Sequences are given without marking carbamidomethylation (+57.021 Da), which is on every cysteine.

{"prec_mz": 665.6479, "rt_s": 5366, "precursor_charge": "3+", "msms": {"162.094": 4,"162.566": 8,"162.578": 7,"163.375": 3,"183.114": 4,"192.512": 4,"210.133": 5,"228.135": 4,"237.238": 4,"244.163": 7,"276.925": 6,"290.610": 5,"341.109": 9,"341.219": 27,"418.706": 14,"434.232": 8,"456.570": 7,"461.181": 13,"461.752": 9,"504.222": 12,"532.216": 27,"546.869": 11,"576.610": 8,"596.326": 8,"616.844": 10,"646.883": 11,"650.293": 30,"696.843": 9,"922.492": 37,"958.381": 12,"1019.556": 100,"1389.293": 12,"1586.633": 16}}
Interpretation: APS(+79.97)PVPMESPPNIQEPPK
Confidence: strong, 90%
PTMs: phosphorylation on S3
Formula: C85H136N21O30PS
Error: -0.1 ppm
Matched intensity: 57%
Cleavages seen: 5 of 17
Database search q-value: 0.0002
Observed mass: 1993.922 Da
Order not fixed by the main ion series: A1-V5, P6-S9, P11-E15, P17-K18
Interpreted peaks: {"y2": 244.16, "y3": 341.22, "y8": 922.49, "y8++": 461.75, "y9": 1019.56, "b5": 532.22, "b5-H3PO4": 434.23, "b9-H2O": 958.38, "a5": 504.22, "NI internal": 228.14, "PS(+79.97)PV internal": 461.18}

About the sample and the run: Derived from Carassius carassius. The study asks how protein phosphorylation in the brain and liver of the anoxia-tolerant crucian carp changes during anoxia and reoxygenation. Fish were kept 5 days in normoxia, 5 days in anoxia, or 5 days in anoxia followed by 1 day of reoxygenation, and phosphopeptides were quantified label-free. This deposit holds only brain runs. Protease used: trypsin. The peptides were measured on Q Exactive.